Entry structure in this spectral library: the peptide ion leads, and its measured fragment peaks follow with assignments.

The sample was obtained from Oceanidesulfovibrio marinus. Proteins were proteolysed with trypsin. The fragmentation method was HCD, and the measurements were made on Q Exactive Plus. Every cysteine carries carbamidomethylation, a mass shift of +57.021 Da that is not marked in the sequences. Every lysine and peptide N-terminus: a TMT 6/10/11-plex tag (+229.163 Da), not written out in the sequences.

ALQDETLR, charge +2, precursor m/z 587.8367
{473.3292, 100}
{175.1193, 82} y1
{110.0718, 65}
{230.1706, 60} tag ion
{376.2760, 50}
{518.2943, 41} y4
{457.2980, 39}
{297.6820, 39}
{657.3781, 38} b4
{516.3065, 32}
{555.8318, 30}
{559.3485, 23}
{556.3134, 23}
{1017.5414, 22}
{283.6844, 17}
{546.3817, 17}
{389.2513, 17} y3
{426.7351, 16}
{301.2076, 16} b1
{1016.5458, 16}
{426.2326, 15}
{345.1975, 15}
{887.4693, 15} b6
{362.2130, 14}
{361.7114, 14}
{745.3839, 14}
{158.0926, 13} y1-NH3
{786.4175, 13} b5
{578.8330, 13} precursor-H2O^2
{333.2006, 11}
{414.2914, 10} b2
{136.0761, 10}
{248.1811, 10}
{909.4514, 10}
{488.3166, 10}
{706.4131, 10}
{1095.5176, 10}
{542.3517, 9} b3
{565.8215, 9}
{559.4302, 9}
{570.3461, 8}
{594.3555, 8}
{273.2128, 8} a1
{412.2353, 8}
{302.1172, 8}
{429.3035, 8}
{102.0556, 7} imm. E
{220.3672, 7}
{908.4492, 7}
{874.4713, 7} y7
{565.9810, 7}
{945.5004, 7}
{271.1770, 6} y2-NH3
{1015.5735, 6}
{1000.5490, 6} b7
{112.0874, 6} imm. R-NH3
{1094.5154, 6}
{1166.5576, 5}
{146.9550, 5}
{644.4024, 5}
{176.1600, 5}
{718.4009, 5}
{515.2982, 5}
{238.1191, 5}
Assignment confidence: near certain, 99%